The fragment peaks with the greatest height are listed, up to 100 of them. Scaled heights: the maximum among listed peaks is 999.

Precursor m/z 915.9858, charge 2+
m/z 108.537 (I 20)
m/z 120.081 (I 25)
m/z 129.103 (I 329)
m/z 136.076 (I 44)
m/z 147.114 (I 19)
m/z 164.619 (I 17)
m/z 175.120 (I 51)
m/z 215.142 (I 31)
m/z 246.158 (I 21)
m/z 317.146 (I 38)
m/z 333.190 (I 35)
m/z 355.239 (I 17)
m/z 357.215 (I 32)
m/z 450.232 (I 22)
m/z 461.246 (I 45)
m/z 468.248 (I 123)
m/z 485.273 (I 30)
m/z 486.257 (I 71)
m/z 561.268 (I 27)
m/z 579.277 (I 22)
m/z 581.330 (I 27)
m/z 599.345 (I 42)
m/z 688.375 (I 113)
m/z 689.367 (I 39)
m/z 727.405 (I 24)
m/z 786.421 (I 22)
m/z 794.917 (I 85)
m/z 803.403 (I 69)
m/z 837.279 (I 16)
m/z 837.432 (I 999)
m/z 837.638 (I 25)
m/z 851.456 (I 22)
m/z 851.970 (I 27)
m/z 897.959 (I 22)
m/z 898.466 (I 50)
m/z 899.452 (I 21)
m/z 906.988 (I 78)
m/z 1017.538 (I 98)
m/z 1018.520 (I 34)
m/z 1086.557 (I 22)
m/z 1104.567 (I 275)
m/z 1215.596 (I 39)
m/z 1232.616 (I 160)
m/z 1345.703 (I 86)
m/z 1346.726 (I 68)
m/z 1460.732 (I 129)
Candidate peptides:
1. ELKDLQSTLDNIQSAR (almost certain)
Elemental formula: C76H131N23O29
Monoisotopic mass: 1829.9483 Da
Precursor mass error: +4.8 ppm
Explained intensity: 51%
Bonds covered: 13 of 15
Protein match: ATP synthase subunit d, mitochondrial (ATP7, P30902)
Taxon: Saccharomyces cerevisiae
Neutral mass: 1829.957 Da
Explained peaks: 175.120 (y1) | 215.142 (a2) | 246.158 (y2) | 317.146 (int(QST)) | 333.190 (y3) | 357.215 (int(LKD)) | 450.232 (y8-NH3++) | 461.246 (y4) | 468.248 (b4-H2O) | 485.273 (int(KDLQ)) | 486.257 (b4) | 581.330 (b5-H2O) | 599.345 (b5) | 688.375 (y6) | 727.405 (b6) | 794.917 (y14++) | 803.403 (y7) | 851.456 (y15++) | 898.466 (b8-NH3) | 899.452 (y8-NH3) | 906.988 (precursor-H2O++) | 1017.538 (y9) | 1086.557 (y10-H2O) | 1104.567 (y10) | 1215.596 (y11-NH3) | 1232.616 (y11) | 1345.703 (y12) | 1460.732 (y13)

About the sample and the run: This one is from Saccharomyces cerevisiae. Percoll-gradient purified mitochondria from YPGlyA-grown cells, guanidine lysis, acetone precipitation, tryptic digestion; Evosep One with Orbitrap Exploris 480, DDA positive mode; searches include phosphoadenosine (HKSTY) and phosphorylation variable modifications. Digestion was done with trypsin. Fragmentation used: HCD.